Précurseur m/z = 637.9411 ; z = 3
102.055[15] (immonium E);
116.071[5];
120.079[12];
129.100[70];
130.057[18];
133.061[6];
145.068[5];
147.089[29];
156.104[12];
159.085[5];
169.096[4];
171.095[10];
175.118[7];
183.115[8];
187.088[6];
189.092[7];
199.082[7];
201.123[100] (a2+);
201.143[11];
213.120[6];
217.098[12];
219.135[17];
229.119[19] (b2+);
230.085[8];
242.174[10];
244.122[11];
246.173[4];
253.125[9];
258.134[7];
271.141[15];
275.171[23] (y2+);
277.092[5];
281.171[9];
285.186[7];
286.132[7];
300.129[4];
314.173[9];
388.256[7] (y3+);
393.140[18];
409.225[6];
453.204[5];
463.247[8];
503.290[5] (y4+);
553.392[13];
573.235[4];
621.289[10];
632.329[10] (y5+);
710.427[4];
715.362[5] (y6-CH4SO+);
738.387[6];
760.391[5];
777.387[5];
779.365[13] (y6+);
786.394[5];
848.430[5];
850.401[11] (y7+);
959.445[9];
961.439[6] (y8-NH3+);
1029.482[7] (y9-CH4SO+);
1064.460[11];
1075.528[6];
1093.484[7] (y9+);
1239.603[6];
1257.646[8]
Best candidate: DIGSESTEDQAM(+15.99)EDIKQ
Confidence: secure
Other contenders: none found
Modifications: oxidation on M12; Elemental formula: C75H122N20O36S; Calculated mass: 1910.8051 Da; Precursor mass error: -1.9 ppm; Matched intensity: 31%; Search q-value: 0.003; Neutral mass: 1910.801 Da; Termini: one end was not made by the enzyme; Residues whose order the peaks leave open: D1-I2, G3-E8, D9-Q10, K16-Q17

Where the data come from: Digested with trypsin.